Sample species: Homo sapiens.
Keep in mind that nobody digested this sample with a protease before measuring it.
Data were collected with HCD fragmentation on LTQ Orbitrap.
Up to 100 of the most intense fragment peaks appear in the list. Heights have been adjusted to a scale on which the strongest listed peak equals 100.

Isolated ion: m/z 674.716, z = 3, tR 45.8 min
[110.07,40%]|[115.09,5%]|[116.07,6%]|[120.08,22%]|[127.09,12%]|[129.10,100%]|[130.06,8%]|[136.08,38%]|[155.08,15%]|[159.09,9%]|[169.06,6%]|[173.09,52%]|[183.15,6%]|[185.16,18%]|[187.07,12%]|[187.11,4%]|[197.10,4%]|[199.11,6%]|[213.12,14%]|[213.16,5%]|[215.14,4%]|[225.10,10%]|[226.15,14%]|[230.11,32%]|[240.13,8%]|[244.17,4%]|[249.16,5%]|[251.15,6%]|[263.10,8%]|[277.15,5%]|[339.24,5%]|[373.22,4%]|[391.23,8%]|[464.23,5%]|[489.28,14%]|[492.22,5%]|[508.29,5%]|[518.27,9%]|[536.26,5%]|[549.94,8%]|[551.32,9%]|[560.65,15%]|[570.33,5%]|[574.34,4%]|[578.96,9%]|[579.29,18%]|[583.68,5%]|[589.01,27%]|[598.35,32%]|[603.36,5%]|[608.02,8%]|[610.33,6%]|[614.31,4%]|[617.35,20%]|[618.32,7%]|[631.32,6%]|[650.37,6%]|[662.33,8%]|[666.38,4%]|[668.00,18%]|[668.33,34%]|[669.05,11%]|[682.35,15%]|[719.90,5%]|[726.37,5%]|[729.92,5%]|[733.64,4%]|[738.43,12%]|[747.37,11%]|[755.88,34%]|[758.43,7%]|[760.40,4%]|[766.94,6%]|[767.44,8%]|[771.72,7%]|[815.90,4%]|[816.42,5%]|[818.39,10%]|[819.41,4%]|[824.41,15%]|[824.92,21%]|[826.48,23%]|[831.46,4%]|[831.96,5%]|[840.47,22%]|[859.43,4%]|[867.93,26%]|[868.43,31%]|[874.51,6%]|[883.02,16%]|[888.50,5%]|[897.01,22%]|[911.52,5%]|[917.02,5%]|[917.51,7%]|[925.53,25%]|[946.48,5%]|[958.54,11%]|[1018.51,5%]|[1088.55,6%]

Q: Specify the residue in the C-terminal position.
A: Glycine, symbol G.

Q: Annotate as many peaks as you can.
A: immonium F 120.08 | y2-H2O 155.08 | y2 173.09 | b2 215.14 | y3 230.11 | b8^2 518.27 | b10^2 610.33 | b12^2 738.43 | b6-NH3 758.43 | b13^2 766.94 | b13^2 iso1 767.44 | b14-H2O^2 831.46 | b14-NH3^2 831.96 | b14^2 840.47 | y9 874.51 | b15^2 897.01 | b16-NH3^2 917.02 | b16^2 925.53 | b8-NH3 1018.51

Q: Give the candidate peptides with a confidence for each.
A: ITRRFTMELAKKGFIGPG, 0.99

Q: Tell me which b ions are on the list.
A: b2, b8, b10, b12, b13, b14, b15 and b16.

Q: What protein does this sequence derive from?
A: Glutamate dehydrogenase 2, mitochondrial (GLUD2, P49448), residues 201 to 218; the same sequence is also encoded elsewhere (other genes: 1).

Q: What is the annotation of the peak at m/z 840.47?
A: Ion: b14^2. m/z: 840.47. Corresponds to the first 14 residues (ITRRFTMELAKKGF), charge 2+.

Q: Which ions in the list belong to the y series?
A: y2, y3 and y9.